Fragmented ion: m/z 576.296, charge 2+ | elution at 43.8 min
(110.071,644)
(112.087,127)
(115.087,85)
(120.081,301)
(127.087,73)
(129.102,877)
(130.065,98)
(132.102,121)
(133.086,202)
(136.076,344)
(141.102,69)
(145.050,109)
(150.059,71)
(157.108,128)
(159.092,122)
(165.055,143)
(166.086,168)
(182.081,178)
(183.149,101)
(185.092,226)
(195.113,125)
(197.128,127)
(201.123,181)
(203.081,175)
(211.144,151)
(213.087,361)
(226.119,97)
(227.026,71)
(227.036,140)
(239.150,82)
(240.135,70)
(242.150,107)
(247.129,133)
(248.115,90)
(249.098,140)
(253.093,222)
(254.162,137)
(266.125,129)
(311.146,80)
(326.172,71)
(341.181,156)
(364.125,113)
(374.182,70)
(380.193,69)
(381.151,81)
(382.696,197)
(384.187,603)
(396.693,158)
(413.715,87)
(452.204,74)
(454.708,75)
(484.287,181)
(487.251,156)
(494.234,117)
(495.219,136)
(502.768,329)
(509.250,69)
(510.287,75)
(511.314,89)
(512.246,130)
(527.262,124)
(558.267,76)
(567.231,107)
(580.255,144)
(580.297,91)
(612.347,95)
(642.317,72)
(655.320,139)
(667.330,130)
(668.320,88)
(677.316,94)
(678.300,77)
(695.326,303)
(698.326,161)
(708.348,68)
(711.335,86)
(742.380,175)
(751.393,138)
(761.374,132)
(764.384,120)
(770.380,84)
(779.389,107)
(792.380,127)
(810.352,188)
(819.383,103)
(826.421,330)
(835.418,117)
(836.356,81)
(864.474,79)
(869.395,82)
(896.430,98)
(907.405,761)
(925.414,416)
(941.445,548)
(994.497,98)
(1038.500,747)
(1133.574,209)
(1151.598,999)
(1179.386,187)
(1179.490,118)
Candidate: LPDKWQHDL, confident
Modifications: none; Chemical formula: C53H78N14O15; Calculated monoisotopic mass: 1150.5771 Da; Matched intensity: 30%; Protein's organism: Homo sapiens; Precursor neutral mass: 1150.577 Da; Order taken from the database: none
Ions assigned:
1038.500,y8
110.071,Imm-H
384.187,y3
941.445,y7
826.421,y6
698.326,y5
341.181,int. PDK
211.144,b2
655.320,int. PDKWQ
495.219,y4-NH3
247.129,y2
512.246,y4
792.380,int. PDKWQH
527.262,int. PDKW
159.092,Imm-W
132.102,y1
494.234,y4-H2O
567.231,int. WQHD
183.149,a2
580.297,int. KWQH
248.115,y4-NH3++
413.715,y6++
381.151,int. QHD
558.267,int. DKWQ
452.204,int. WQH
326.172,b3

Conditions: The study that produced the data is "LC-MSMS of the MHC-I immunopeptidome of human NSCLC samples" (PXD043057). The sample originates from Homo sapiens. Experimental condition: material: lung tumor tissue; clinical group: non-small cell lung carcinoma; extract: MHC class I immunoprecipitation (W6/32), eluted peptides. Measurement was carried out with no protease digestion. Note that the instrument was orbitrap.